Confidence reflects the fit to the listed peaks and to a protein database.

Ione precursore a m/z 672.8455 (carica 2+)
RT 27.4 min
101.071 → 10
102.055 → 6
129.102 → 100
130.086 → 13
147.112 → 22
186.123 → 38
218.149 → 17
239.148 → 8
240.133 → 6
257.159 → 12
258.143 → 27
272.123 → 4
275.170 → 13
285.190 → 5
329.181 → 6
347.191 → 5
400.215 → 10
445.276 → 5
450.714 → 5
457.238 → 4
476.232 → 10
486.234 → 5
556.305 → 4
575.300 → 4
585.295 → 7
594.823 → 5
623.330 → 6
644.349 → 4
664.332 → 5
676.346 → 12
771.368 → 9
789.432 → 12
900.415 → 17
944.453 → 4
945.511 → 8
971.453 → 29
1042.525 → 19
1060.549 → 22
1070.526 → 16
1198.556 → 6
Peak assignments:
Q immonium: 101.07
E immonium: 102.06
y1-H2O: 129.10
y1-NH3: 130.09
y1: 147.11
b2-NH3: 239.15
y2-H2O: 257.16
y2-NH3: 258.14
y2: 275.17
y4: 445.28
b7++: 450.71
b8++: 486.23
y5-H2O: 556.31
b5: 585.30
prec-NH3++: 664.33
b6: 771.37
b7: 900.42
b8: 971.45
a9: 1042.53
b9: 1070.53
Ranking:
1. VREAEWEAVQK (prob. 99%)
Monoisotopic mass: 1343.6834 Da
Bonds covered: 6 of 10
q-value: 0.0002
Protein match: Transcription termination/antitermination protein NusA (nusA, A0A0K2GIS2)
Protein positions: 118-128
Species: Nitrospira moscoviensis
Precursor neutral mass: 1343.676 Da
Residues the ladder does not order: V1-E5

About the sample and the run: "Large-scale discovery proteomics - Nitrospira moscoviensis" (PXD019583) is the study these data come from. Organism: Nitrospira moscoviensis. The sample: run type: fraction series; strain: M-1; genome: NZ_CP011801.1; material: cells; medium: NOB mineral salts medium with nitrite; setting: membrane bioreactor, steady state; extract: soluble protein fraction, high pH reversed-phase fractionated; fraction: high pH fraction 2. enzyme=trypsin. Measured on Q Exactive.